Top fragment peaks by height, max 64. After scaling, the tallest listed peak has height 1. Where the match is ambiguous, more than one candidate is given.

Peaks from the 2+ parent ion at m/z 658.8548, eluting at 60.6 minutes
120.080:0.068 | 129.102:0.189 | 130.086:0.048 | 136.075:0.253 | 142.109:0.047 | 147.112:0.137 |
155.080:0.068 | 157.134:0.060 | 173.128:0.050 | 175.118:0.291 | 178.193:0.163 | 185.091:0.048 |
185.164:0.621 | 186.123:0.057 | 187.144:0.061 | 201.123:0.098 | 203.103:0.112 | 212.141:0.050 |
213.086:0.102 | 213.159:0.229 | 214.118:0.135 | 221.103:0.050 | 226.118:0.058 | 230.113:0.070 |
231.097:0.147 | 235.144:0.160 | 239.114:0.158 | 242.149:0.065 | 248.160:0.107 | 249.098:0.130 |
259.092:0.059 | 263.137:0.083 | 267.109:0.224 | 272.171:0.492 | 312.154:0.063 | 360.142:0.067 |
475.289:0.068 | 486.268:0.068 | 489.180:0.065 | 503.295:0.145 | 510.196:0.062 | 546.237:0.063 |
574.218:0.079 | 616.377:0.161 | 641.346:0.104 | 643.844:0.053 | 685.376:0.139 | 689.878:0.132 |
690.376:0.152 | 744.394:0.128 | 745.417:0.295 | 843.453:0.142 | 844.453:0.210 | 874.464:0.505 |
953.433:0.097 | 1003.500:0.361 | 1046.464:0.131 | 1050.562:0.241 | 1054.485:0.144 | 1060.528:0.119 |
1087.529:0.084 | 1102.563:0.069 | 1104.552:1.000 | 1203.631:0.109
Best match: LVTEEEINLTR (0.99)
Modifications: none
Molecular formula: C56H97N15O21
Monoisotopic mass: 1315.6983 Da
Error: -2.5 ppm
Intensity explained: 41%
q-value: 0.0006
From protein: Synaptojanin-2-binding protein (SYNJ2BP, P57105)
Species: Homo sapiens
Termini: one end was not made by the enzyme
Matched peaks: y1 at 175.118 | y4 at 503.295 | y5 at 616.377 | y6 at 745.417 | y7 at 874.464 | y8 at 1003.500 | y9 at 1104.552 | y10 at 1203.631 | b2 at 213.159 | y4-NH3 at 486.268 | y9-NH3 at 1087.529 | a2 at 185.164 | TEE internal at 360.142 | TEEE internal at 489.180

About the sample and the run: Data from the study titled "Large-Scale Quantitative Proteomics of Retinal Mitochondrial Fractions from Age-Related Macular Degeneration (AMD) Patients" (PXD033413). Sample origin: Homo sapiens. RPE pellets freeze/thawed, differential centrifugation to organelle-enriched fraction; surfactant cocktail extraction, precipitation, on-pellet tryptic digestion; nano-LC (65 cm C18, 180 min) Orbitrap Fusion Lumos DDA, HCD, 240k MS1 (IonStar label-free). Recorded for this sample: material: retinal pigment epithelium, organelle-enriched fraction; clinical group: early AMD (Minnesota Grading System stage 2). Proteins were digested with trypsin. The experiment used Orbitrap Fusion Lumos as its mass spectrometer.